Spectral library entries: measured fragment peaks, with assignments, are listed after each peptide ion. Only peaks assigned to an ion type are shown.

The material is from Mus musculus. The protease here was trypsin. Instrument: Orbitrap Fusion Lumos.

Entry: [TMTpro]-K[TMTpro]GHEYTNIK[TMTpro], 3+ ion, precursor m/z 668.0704
305.217; 57 [cleaved tag]
451.323; 100 [y1+]
466.305; 27 [b3++]
530.828; 52 [b4++]
564.406; 33 [y2+]
654.372; 23 [b6-NH3++]
662.398; 19 [precursor-NH3+++]
719.904; 61 [b7++]
737.529; 22 [b1+]
779.503; 22 [y4+]
931.615; 18 [b3+]
942.560; 31 [y5+]
1265.680; 25 [y8+]
Estimated confidence: 0.99

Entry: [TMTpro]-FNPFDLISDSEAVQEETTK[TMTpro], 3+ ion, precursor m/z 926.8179
101.071; 7 [immonium Q]
201.124; 4 [int(IS)]
203.069; 7 [int(SD)]
217.084; 7 [int(SE)]
228.134; 4 [int(VQ)]
258.109; 9 [int(QE)]
272.089; 9 [int(SDS-H2O)]
288.121; 9 [int(SEA)]
290.100; 5 [int(SDS)]
305.216; 12 [cleaved tag]
360.157; 32 [int(PFD)]
391.733; 8 [y4++]
451.322; 54 [y1+]
452.288; 17 [b1+]
473.240; 6 [int(PFDL)]
511.281; 6 [y6-H2O++]
520.287; 14 [y6++]
538.341; 5 [a2+]
552.370; 45 [y2+]
566.328; 100 [b2+]
653.415; 32 [y3+]
663.380; 6 [b3+]
782.462; 32 [y4+]
810.453; 14 [b4+]
911.505; 20 [y5+]
1022.544; 11 [y6-NH3+]
1038.567; 54 [b6+]
1039.567; 62 [y6+]
1151.651; 14 [b7+]
1152.658; 20 [b7+ 13C]
Estimated confidence: 0.99

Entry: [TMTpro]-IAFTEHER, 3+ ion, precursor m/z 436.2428
102.055; 7 [immonium E]
110.072; 39 [immonium H]
112.087; 2 [immonium R-NH3]
120.081; 100 [immonium F]
157.109; 1 [y1-H2O+]
158.093; 3 [y1-NH3+]
175.120; 32 [y1+]
221.114; 9 [y3++]
239.116; 3 [int(EH-CO)]
249.098; 7 [int(EH-H2O)]
267.110; 10 [int(EH)]
276.631; 3 [y4-H2O++]
286.154; 2 [y2-H2O+]
287.136; 2 [y2-NH3+]
304.163; 11 [y2+]
305.216; 21 [cleaved tag]
336.160; 2 [y5++]
350.146; 2 [int(TEH-H2O)]
368.159; 3 [int(TEH)]
378.143; 2 [int(EHE-H2O)]
390.306; 18 [a1+]
396.155; 2 [int(EHE)]
418.301; 57 [b1+]
424.197; 8 [y3-NH3+]
441.223; 26 [y3+]
461.343; 4 [a2+]
489.338; 55 [b2+]
497.203; 2 [int(TEHE)]
552.254; 5 [y4-H2O+]
570.265; 18 [y4+]
608.412; 6 [a3+]
636.403; 11 [b3+]
653.299; 3 [y5-H2O+]
654.291; 4 [y5-NH3+]
671.313; 26 [y5+]
737.460; 2 [b4+]
800.381; 2 [y6-H2O+]
801.356; 2 [y6-NH3+]
818.385; 7 [y6+]
871.404; 2 [y7-H2O+]
889.424; 9 [y7+]
Estimated confidence: 0.99